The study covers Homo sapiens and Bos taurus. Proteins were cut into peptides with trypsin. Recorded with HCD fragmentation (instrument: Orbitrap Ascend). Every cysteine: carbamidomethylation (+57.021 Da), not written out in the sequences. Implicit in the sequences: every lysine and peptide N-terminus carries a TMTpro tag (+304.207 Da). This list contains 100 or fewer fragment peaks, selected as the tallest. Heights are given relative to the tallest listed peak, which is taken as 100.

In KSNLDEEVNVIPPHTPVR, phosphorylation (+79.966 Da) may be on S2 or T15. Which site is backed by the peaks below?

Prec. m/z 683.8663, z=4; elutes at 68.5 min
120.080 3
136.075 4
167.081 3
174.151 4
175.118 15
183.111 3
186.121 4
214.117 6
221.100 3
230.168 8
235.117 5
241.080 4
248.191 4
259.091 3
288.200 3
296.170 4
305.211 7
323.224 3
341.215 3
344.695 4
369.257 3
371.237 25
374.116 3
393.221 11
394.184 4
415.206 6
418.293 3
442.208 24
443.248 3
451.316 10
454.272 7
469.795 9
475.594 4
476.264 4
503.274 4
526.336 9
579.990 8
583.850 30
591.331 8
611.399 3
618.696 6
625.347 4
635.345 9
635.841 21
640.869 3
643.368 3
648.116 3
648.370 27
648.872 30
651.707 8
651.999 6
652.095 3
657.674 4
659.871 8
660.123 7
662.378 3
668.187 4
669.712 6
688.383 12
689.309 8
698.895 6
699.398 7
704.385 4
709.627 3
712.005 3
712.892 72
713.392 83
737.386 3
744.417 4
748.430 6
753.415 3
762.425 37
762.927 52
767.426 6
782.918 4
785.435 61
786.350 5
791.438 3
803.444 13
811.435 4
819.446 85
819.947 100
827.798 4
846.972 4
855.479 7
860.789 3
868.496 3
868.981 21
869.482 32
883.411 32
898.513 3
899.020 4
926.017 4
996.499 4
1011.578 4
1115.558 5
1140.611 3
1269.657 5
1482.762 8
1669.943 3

The ion evidence from b7++ at 712.892, b8++ at 762.425 and b9++ at 819.446 matches a modified T15 and not a modification on S2. So it is T15: KSNLDEEVNVIPPHT(ph)PVR.

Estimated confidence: 0.99
Peak identities: 175.118 (y1+), 371.237 (y3+), 186.121 (y3++), 689.309 (y5+), 883.411 (y7+), 442.208 (y7++), 996.499 (y8+), 369.257 (b1++), 469.795 (b3++), 526.336 (b4++), 583.850 (b5++), 648.370 (b6++), 712.892 (b7++), 762.425 (b8++), 819.446 (b9++), 868.981 (b10++), 454.272 (y4-H3PO4+), 591.331 (y5-H3PO4+), 296.170 (y5-H3PO4++), 688.383 (y6-H3PO4+), 344.695 (y6-H3PO4++), 785.435 (y7-H3PO4+), 393.221 (y7-H3PO4++), 898.513 (y8-H3PO4+), 753.415 (b8-H2O++), 214.117 (int(VN)), 235.117 (int(PH)), 241.080 (int(EE-H2O)), 259.091 (int(EE)), 374.116 (int(DEE)), 305.211 (intact tag), 648.872 (b6++ M+1), 713.392 (b7++ M+1), 762.927 (b8++ M+1), 819.947 (b9++ M+1), 869.482 (b10++ M+1)